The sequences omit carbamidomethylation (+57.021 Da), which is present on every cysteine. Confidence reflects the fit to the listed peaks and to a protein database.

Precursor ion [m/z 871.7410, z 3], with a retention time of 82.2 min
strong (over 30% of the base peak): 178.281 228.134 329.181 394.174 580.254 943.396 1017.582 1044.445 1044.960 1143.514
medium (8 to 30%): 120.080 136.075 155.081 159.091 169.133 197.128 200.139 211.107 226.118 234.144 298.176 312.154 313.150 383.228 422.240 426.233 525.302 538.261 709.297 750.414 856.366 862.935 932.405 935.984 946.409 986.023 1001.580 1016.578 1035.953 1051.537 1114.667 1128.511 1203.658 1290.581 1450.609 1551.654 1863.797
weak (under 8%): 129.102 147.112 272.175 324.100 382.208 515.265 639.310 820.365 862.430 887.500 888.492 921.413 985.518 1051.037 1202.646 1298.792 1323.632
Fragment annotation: 147.11 y1 +K | 234.14 y2 +S | 394.17 y3 +C | 580.25 y4 +W | 709.30 y5 +E | 856.37 y6 +F | 943.40 y7 +S | 1044.45 y8 +T | 1143.51 y9 +V | 1290.58 y10 +F | 1450.61 y11 +C | 1551.65 y12 +T | 1863.80 y15 +PSQ | 932.41 y15^2 | 1044.96 y18^2 +PGA | 228.13 b2 +NL | 329.18 b3 +T | 426.23 b4 +P | 525.30 b5 +V | 750.41 b8 +PGA | 1323.63 b13 | 129.10 y1-18 | 1035.95 y18-18^2 | 211.11 b2-17 | 312.15 b3-17 | 200.14 a2 | 155.08 internal PG | 169.13 internal PV-28 | 197.13 internal PV | 226.12 internal PGA | 298.18 internal TPV | 313.15 internal PSQ | 422.24 internal PVPGA | 538.26 internal PGAPSQ | 120.08 immonium F | 159.09 immonium W
Peptide matches:
1. NLTPVPGAPSQTCFVTSFEWCSK | confident
Calculated monoisotopic mass: 2612.2039 Da | Explained intensity: 71% | Taxon: Homo sapiens | Neutral mass: 2612.201 Da

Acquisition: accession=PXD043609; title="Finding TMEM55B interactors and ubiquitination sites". The sample was sourced from Homo sapiens. Sample details: strain: U2OS; material: cells; genotype: overexpression of TMEM55B-GFP; extract: GFP immunoprecipitation, gel bands. Digested with trypsin. Data were collected with HCD fragmentation on Orbitrap Fusion Lumos.